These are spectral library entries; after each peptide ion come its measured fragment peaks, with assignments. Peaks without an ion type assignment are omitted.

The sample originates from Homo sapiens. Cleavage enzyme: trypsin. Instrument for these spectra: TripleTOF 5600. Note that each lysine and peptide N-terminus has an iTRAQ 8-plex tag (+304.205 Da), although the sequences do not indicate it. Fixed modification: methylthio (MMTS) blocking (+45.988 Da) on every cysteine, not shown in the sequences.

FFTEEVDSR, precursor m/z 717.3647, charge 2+
    175.120	9 [y1]
    245.122	8 [y2-NH3]
    262.154	100 [y2]
    452.284	16 [b1]
    571.359	5 [a2]
    700.395	10 [b3]
    829.437	5 [b4]
    958.485	8 [b5]
    982.457	16 [y8]
Chance of being right: 0.99

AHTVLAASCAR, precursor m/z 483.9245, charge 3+
    110.072	100 [immonium H]
    175.121	28 [y1]
    229.128	8 [y2-NH3]
    257.153	16 [b2^2]
    305.213	18 [whole tag]
    307.677	14 [b3^2]
    348.252	8 [a1]
    357.214	9 [b4^2]
    376.251	85 [b1]
    440.279	26 [b6-H2O^2]
    482.176	9 [y4]
    513.316	8 [b2]
    553.226	19 [y5]
    596.353	28 [b3-H2O]
    624.256	24 [y6]
    737.343	33 [y7]
    836.424	8 [y8]
Chance of being right: 0.99

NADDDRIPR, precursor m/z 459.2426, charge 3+
    255.140	22 [y2-NH3]
    385.251	28 [y3]
    419.249	69 [b1]
    490.290	17 [b2]
    524.331	20 [y4-NH3]
    605.320	29 [b3]
    639.348	6 [y5-NH3]
    656.377	100 [y5]
    720.343	27 [b4]
    771.409	23 [y6]
    835.373	8 [b5]
    869.411	4 [y7-NH3]
    1375.717	56 [precursor]
Chance of being right: 0.90

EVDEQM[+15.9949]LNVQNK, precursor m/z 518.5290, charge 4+
    101.071	7 [immonium Q]
    102.054	8 [immonium E]
    305.212	18 [whole tag]
    406.258	10 [a1]
    434.253	76 [b1]
    451.314	100 [y1]
    505.321	10 [a2]
    515.304	7 [b2-H2O]
    533.320	16 [b2]
    548.335	16 [y2-NH3]
    565.357	41 [y2]
    648.351	23 [b3]
    693.411	4 [y3]
    906.527	2 [y5]
    988.482	2 [b6-CH4SO]
    1052.485	4 [b6]
Chance of being right: 0.99

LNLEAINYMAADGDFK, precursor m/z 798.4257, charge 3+
    136.078	100 [immonium Y]
    137.083	14 [immonium Y M+1]
    295.112	7 [int. YM]
    418.297	34 [b1]
    451.315	38 [y1]
    532.334	39 [b2]
    598.386	41 [y2]
    770.442	25 [y4]
    774.450	30 [b4]
    845.511	76 [b5]
    958.578	18 [b6]
    1072.635	55 [b7]
    1158.562	7 [y8]
    1235.685	60 [b8]
    1366.716	4 [b9]
    1437.753	4 [b10]
Chance of being right: 0.99